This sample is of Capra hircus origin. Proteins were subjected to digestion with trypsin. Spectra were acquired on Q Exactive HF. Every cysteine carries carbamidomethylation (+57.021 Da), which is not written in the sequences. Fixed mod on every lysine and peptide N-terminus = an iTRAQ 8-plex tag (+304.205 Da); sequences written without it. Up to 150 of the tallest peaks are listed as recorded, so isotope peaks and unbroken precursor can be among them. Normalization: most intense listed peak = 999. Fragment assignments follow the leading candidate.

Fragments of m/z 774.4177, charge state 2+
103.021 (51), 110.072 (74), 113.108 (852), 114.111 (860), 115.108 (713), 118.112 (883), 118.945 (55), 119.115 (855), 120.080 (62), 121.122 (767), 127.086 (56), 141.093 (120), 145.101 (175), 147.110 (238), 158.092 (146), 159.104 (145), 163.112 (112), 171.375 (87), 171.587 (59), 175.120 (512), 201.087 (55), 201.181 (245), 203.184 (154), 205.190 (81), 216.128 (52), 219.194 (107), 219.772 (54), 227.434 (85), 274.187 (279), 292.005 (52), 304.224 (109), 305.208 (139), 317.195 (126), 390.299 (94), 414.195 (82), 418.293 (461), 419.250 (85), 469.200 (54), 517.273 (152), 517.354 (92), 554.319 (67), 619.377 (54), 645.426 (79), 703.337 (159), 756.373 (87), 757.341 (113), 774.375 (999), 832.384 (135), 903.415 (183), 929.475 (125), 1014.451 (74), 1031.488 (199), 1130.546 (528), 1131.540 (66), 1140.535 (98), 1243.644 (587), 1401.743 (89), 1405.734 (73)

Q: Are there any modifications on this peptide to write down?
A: No reportable modification.

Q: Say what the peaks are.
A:
y1+	175.12
y3+	317.20
y5+	517.27
y7+	703.34
y8+	832.38
y9+	903.42
y10+	1031.49
y11+	1130.55
b1+	418.29
b3+	645.43
y1-NH3+	158.09
y10-NH3+	1014.45
a1+	390.30
int AE	201.09
tag reporter	113.11
tag reporter	114.11
tag reporter	115.11
tag reporter	118.11
tag reporter	119.12
tag reporter	121.12
y11+ iso1	1131.54

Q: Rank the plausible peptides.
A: IVQAEGEAEAAR
Reliability: 99%
Competing matches: n/a

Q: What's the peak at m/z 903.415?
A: m/z 903.415 represents y9+, namely the last 9 residues (AEGEAEAAR), charge 1+.